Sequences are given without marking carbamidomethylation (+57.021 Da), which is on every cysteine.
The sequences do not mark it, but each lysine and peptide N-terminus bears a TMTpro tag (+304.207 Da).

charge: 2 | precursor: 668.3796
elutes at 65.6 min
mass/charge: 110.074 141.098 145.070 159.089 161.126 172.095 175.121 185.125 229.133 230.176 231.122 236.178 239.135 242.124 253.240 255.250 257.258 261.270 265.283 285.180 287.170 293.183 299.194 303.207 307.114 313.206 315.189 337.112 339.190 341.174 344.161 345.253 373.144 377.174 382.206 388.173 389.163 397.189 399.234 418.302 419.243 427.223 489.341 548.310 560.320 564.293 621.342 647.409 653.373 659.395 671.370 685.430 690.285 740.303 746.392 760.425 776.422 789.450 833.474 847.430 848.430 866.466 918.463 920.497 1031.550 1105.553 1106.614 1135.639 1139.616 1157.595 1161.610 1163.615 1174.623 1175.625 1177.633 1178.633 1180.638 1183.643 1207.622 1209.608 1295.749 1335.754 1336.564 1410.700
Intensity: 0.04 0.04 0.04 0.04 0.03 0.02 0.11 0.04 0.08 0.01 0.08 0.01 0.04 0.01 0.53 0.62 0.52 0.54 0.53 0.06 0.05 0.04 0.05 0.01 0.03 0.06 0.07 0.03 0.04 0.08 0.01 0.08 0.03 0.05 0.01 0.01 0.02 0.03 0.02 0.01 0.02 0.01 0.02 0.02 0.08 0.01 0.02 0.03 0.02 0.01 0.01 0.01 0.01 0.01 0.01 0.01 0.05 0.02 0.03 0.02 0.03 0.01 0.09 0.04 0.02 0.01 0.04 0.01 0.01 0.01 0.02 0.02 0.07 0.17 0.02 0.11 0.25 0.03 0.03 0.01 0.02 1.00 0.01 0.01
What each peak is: 175.121 (y(1) +R), 560.320 (y(5)), 847.430 (y(8) +ASE), 918.463 (y(9) +A), 418.302 (b(1) +L), 489.341 (b(2) +A), 647.409 (b(4) +AS), 833.474 (b(6) +EG), 920.497 (b(7) +S), 399.234 (y(3)-NH3)
Leading candidate: LAASEGSLQR
Chance of being right: 90%
PTMs: only the fixed ones
Elemental formula: C50[13C]7H99N15[15N]2O19
Monoisotopic mass: 1334.7479 Da
Mass error: -2.4 ppm
Intensity explained: 7%
Backbone bonds with an ion: 7 of 9
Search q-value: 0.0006
Neutral mass: 1334.745 Da

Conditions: The sample was obtained from Cricetulus griseus. Conditions of this sample: run type: fraction series; strain: CHO-K1 GS; material: cells; extract: tryptic peptides, high pH reversed-phase fraction; fraction: fraction 2. Digestion protease: trypsin. Instrument used: timsTOF Pro.